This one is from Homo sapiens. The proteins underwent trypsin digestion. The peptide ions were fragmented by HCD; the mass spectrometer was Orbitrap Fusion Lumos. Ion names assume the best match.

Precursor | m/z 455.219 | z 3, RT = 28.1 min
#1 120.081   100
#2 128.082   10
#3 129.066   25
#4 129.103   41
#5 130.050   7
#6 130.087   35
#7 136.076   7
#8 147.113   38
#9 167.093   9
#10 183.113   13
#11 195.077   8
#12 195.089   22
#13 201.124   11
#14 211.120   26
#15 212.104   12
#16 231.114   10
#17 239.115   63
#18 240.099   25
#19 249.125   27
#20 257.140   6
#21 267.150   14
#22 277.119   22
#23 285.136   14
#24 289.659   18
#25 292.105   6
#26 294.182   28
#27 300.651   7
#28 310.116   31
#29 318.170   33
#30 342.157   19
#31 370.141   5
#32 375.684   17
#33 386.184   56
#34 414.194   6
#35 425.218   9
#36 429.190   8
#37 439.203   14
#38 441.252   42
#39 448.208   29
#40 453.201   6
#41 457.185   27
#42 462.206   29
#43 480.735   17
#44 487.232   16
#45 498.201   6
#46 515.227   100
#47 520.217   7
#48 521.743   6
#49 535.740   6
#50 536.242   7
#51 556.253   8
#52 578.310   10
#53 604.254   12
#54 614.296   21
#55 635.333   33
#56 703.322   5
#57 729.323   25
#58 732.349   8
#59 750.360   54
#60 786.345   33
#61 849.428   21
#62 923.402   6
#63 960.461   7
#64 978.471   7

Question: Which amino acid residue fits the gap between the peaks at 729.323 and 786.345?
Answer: A difference of 57.022 is observed; it matches glycine (G), residue mass 57.021.

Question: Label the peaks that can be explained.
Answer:
120.08 → imm. F
129.10 → y1-18
130.09 → y1-17
147.11 → y1
212.10 → a2
240.10 → b2
289.66 → y4^2
294.18 → y2
318.17 → y5^2
342.16 → int. GHF
370.14 → b3-17
441.25 → y3
453.20 → b8-18^2
462.21 → b8^2
480.74 → y8-17^2
498.20 → b4-18
535.74 → b9^2
536.24 → b9^2 M+1
578.31 → y4
635.33 → y5
729.32 → b6
732.35 → y6-17
786.35 → b7
923.40 → b8
960.46 → y8-17

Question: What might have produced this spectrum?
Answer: [Gln->pyro-Glu]-QQFEVNGHFFK
Confidence: confident, 99%
Alternatives: nothing close